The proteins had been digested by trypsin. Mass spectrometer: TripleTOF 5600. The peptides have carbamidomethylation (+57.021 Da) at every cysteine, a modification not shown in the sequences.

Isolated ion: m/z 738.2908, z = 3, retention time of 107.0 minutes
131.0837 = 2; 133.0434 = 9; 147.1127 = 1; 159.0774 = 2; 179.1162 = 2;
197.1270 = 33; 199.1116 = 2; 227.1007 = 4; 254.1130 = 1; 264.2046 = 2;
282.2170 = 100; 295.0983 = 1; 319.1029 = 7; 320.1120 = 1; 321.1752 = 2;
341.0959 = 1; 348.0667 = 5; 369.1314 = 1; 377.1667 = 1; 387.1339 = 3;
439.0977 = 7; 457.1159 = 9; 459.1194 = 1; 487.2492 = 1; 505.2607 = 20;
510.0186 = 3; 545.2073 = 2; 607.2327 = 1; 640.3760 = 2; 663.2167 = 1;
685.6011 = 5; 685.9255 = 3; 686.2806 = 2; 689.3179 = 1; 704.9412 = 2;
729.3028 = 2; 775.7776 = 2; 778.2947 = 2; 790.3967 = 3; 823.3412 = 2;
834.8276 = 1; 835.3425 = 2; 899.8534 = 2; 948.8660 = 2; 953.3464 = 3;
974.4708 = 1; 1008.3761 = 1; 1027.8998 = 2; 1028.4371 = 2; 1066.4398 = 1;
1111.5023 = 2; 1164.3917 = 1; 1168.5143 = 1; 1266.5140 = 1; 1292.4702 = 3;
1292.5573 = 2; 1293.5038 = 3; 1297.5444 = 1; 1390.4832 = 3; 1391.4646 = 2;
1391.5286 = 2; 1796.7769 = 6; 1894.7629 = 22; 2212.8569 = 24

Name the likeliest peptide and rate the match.
  SACPEICEGHS(+79.97)DLGDPSSSK, probability 99%

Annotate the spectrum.
147.1127 y1+; 321.1752 y3+; 505.2607 y5+; 790.3967 y8+; 1266.5140 y12+; 778.2947 y14++; 834.8276 y15++; 1894.7629 y17+; 1027.8998 y18++; 685.6011 y18+++; 159.0774 b2+; 319.1029 b3+; 545.2073 b5+; 487.2492 y5-H2O+; 1111.5023 y11-H3PO4+; 1168.5143 y12-H3PO4+; 1297.5444 y13-H3PO4+; 729.3028 y14-H3PO4++; 1796.7769 y17-H3PO4+; 131.0837 a2+; 2212.8569 prec+; 387.1339 int CPE; 686.2806 int PEICEG; 133.0434 C(cam) immonium